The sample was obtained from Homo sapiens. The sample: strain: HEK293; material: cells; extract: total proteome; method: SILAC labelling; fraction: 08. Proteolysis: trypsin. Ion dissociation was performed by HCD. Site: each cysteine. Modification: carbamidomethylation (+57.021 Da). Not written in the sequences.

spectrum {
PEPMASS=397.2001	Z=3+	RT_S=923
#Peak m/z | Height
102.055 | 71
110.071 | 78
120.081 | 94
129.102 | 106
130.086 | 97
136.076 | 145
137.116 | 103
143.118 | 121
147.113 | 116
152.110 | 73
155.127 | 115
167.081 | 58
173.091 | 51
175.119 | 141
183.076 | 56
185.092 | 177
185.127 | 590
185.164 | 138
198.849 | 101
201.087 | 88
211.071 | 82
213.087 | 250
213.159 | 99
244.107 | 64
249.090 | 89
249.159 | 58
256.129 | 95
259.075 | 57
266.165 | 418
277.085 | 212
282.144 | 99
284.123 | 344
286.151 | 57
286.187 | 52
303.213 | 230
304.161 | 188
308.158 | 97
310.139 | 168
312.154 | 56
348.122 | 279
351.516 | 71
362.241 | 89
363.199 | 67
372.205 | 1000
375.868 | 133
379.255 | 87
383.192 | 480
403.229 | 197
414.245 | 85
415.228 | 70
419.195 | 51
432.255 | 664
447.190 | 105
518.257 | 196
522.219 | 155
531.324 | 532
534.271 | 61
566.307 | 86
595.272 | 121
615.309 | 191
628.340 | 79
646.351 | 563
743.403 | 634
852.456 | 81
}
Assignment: M[Oxidation]EAVPDVERK
Estimated probability: 99%
Calculated mass: 1188.5809 Da
Precursor mass error: -2.0 ppm
Share of listed intensity explained: 64%
Protein's organism: Homo sapiens
Explained peaks:
372.205	y6 2+
432.255	y3
743.403	y6
646.351	y5
531.324	y4
383.192	b4-CH4SO
266.165	y4 2+
284.123	b3-CH4SO
348.122	b3
213.087	b2-CH4SO
303.213	y2
277.085	b2
375.868	precursor-CH4SO 3+
595.272	b6-CH4SO
147.113	y1
129.102	y1-H2O
447.190	b4
130.086	y1-NH3
249.090	a2
201.087	internal EA
414.245	y3-H2O
628.340	y5-H2O
152.110	y2 2+
102.055	imm(E)
415.228	y3-NH3
363.199	y6-H2O 2+
259.075	b2-H2O
286.151	internal ER
312.154	internal VPD
183.076	internal EA-H2O
286.187	y2-NH3
419.195	a4
173.091	internal EA-CO